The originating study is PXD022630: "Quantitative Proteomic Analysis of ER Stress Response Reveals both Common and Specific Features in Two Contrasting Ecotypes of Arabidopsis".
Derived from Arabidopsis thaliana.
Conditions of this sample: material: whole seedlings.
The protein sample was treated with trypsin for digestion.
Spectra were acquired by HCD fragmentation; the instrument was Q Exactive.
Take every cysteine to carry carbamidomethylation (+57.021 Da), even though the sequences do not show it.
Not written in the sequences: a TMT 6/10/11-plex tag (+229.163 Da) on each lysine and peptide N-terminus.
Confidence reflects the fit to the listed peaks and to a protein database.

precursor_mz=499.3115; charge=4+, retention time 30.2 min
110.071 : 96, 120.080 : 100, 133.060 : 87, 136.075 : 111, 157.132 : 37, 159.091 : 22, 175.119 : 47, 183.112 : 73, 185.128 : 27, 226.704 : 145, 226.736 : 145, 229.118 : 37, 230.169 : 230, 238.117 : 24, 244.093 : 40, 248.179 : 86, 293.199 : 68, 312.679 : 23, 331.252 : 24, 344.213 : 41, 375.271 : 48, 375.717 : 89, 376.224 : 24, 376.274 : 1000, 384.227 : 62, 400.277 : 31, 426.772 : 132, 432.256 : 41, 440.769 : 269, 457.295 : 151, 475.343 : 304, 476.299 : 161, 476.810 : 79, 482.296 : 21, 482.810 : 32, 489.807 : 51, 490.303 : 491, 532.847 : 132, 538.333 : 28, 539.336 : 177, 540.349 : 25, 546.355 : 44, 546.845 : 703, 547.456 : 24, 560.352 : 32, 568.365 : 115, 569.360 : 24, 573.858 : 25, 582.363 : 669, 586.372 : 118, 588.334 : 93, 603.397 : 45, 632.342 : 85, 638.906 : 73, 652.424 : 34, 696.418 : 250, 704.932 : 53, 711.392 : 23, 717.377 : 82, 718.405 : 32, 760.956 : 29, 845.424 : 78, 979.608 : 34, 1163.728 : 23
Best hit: FRPHLVLALDQVK
Match probability: 0.99
Other candidates: none
Modified residues: only the fixed ones
Theoretical neutral mass: 1993.2242 Da
Precursor error: -3.7 ppm
Share of listed intensity explained: 64%
Bond coverage: 9 of 12
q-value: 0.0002
Residues the ladder does not order: F1-H4
Peak annotations: 110.071 = imm(H) | 120.080 = imm(F) | 157.132 = LA-CO internal | 185.128 = LA internal | 229.118 = LD internal | 230.169 = tag ion | 244.093 = DQ internal | 375.717 = b4-NH3^2 | 376.224 = b4-NH3^2+i | 376.274 = y1 | 384.227 = b4^2 | 432.256 = b5-NH3^2 | 440.769 = b5^2 | 475.343 = y2 | 490.303 = b6^2 | 538.333 = b7-NH3^2 | 546.845 = b7^2 | 560.352 = PHLVL internal | 582.363 = b8^2 | 586.372 = y3-NH3 | 603.397 = y3 | 638.906 = b9^2 | 696.418 = b10^2 | 979.608 = b6 | 1163.728 = b8